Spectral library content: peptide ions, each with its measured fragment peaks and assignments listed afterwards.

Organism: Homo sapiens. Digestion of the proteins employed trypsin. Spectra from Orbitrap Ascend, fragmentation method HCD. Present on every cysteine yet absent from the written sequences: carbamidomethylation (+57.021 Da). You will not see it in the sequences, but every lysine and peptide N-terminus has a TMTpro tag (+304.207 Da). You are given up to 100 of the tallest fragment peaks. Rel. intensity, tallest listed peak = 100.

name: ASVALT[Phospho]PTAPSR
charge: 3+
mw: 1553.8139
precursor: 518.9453
mz_array: [153.102,157.097,157.133,158.092,167.081,171.113,173.128,175.118,180.105,181.097,197.128,199.107,230.170,231.653,238.118,252.134,268.165,282.144,305.214,305.668,310.139,314.674,317.198,327.681,334.671,342.176,347.187,356.192,359.187,359.203,361.185,370.190,376.251,382.208,388.287,394.202,403.211,403.728,404.283,412.735,413.213,415.259,430.240,435.287,440.691,444.275,445.272,448.252,449.787,451.320,461.276,462.281,463.283,469.766,475.320,480.282,486.286,505.305,513.279,514.309,531.287,534.357,538.351,541.272,544.341,549.827,562.352,570.336,588.331,589.335,603.378,605.396,610.328,611.313,616.321,628.340,632.388,633.388,648.367,651.435,684.366,693.367,695.345,711.376,713.337,717.372,718.377,718.479,739.372,746.471,782.397,786.396,787.396,804.406,805.408,824.461,829.509,884.370,895.499,1081.597]
intensity_array: [5,2,4,4,2,7,5,14,3,12,8,4,4,3,2,3,9,9,4,3,3,27,3,4,12,12,4,30,3,31,3,3,15,4,2,3,2,2,5,11,3,3,30,2,3,5,10,4,13,12,3,3,44,3,2,10,38,3,5,2,47,10,36,7,12,3,62,7,5,6,2,4,10,3,2,77,6,100,4,2,2,7,6,43,3,3,5,3,11,19,3,6,11,5,7,18,29,5,14,4]
label: [null,null,null,"y1-NH3",null,"internal-VA",null,"y1","y3++","internal-PT-H2O",null,"internal-PT",null,null,null,null,null,null,"tag ion","y6-H2O++",null,"y6++",null,null,null,"y3-NH3",null,"y7-H3PO4++",null,"y3",null,null,"b1",null,null,null,null,null,null,"y8-H3PO4++","y4-NH3",null,"y4","a2",null,null,"b2-H2O","y9-H3PO4++",null,null,null,null,"b2",null,null,null,"parent-H3PO4+++",null,null,null,"y5","a3",null,null,"b3-H2O",null,"b3",null,null,null,null,"a4","y6-H2O","y6-NH3",null,"y6",null,"b4",null,null,null,null,null,"y7-H3PO4",null,null,null,"a5",null,"b5",null,null,null,null,null,"y8-H3PO4","b6-H3PO4",null,"y9-H3PO4","y11-H3PO4"]
Conf.: 99%

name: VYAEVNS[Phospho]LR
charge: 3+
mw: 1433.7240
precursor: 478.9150
mz_array: [120.081,136.069,136.075,155.081,158.092,173.092,175.119,183.112,184.060,188.647,201.087,201.123,206.619,207.112,213.626,214.119,219.110,230.170,235.108,236.138,249.098,252.134,269.160,271.176,285.126,288.202,297.155,301.190,304.230,305.213,312.202,319.695,322.208,325.151,326.147,332.674,334.659,340.197,341.187,350.180,357.224,368.192,376.287,385.219,388.288,393.229,394.172,395.204,403.278,404.282,434.257,437.214,446.604,451.319,454.240,455.201,471.267,482.235,489.276,500.248,539.352,552.217,552.325,553.309,566.344,567.346,569.244,570.296,570.335,580.211,588.343,610.388,637.380,638.383,640.377,652.301,653.381,664.339,668.312,681.367,699.327,699.377,717.387,727.382,734.392,737.429,739.430,752.405,762.314,764.407,766.425,767.425,770.413,779.343,788.424,797.355,832.371,853.477,866.492,868.390]
intensity_array: [2,1,75,2,6,6,27,13,2,1,9,3,2,6,2,2,3,3,3,3,1,1,4,2,1,21,1,7,2,12,2,2,4,1,2,3,2,3,2,1,12,2,21,1,2,1,2,1,4,100,1,3,4,4,11,2,92,3,1,1,8,4,1,4,5,89,11,2,57,3,2,5,2,58,1,1,2,2,14,21,2,31,2,1,6,5,7,2,1,1,3,60,16,7,2,4,2,1,2,3]
label: [null,null,"Imm-Y",null,"y1-NH3","internal-AE-CO","y1",null,null,null,"internal-AE",null,null,"internal-YA-CO",null,"internal-VN",null,null,"internal-YA","y4-H3PO4++",null,null,null,"y2-NH3","y4++","y2",null,null,null,"tag ion",null,null,null,null,"y5-NH3++",null,"y5++",null,null,null,"y3-H3PO4",null,"a1",null,null,null,null,null,null,"b1",null,null,null,null,null,"y3","y4-H3PO4",null,null,null,"a2","y4-NH3",null,null,null,"b2","y4",null,"y5-H3PO4",null,null,"a3",null,"b3",null,null,null,null,"y5",null,null,"y6-H3PO4",null,null,null,null,"a4",null,null,null,null,"b4","y7-H3PO4","y6-H2O",null,"y6",null,null,"b5","y7"]
Conf.: 99%